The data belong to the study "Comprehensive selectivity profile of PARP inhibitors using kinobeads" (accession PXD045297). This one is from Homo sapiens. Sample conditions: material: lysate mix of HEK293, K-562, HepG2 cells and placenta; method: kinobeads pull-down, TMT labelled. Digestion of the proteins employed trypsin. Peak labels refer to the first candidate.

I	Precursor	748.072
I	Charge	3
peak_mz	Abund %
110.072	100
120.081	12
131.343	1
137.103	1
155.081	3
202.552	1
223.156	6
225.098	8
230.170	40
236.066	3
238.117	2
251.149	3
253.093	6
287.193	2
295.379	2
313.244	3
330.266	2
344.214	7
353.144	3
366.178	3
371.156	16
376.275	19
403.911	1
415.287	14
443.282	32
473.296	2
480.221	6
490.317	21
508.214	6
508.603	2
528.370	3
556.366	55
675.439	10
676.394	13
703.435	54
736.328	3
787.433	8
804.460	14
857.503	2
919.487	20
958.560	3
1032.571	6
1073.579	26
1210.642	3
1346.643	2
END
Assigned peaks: y1 +K(+229.16) = 376.275, y2 +N = 490.317, y3 +W = 676.394, y4 +Q = 804.460, y5 +D = 919.487, y6 +I = 1032.571, b1 +(+229.16)-G = 287.193, b2 +G = 344.214, b3 +V = 443.282, b4 +L = 556.366, b5 +F = 703.435, b7 +PG = 857.503, b8 +T = 958.560, b9 +D = 1073.579, b10 +H = 1210.642, y2-NH3 = 473.296, y4-NH3 = 787.433, a3 = 415.287, a4 = 528.370, a5 = 675.439, internal PG = 155.081, internal HI-CO = 223.156, internal DH-CO = 225.098, internal HI = 251.149, internal DH = 253.093, internal DHI = 366.178, internal PGTD = 371.156, internal PGTDH = 508.214, Imm-H = 110.072, Imm-F = 120.081, tag ion = 230.170
Call: (+229.16)-GGVLFPGTDHIDQWNK(+229.16)
Confidence: very high, 99%
Mods: a TMT 6/10/11-plex tag on the N-terminus and a TMT 6/10/11-plex tag on K16 | Molecular formula: C97[13C]8H158N24[15N]2O28 | Calculated mass: 2241.1948 Da | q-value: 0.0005 | Protein match: Isoform 3 of Mitogen-activated protein kinase 8 (MAPK8, P45983-3) | Residues: 221-236 | Species: Homo sapiens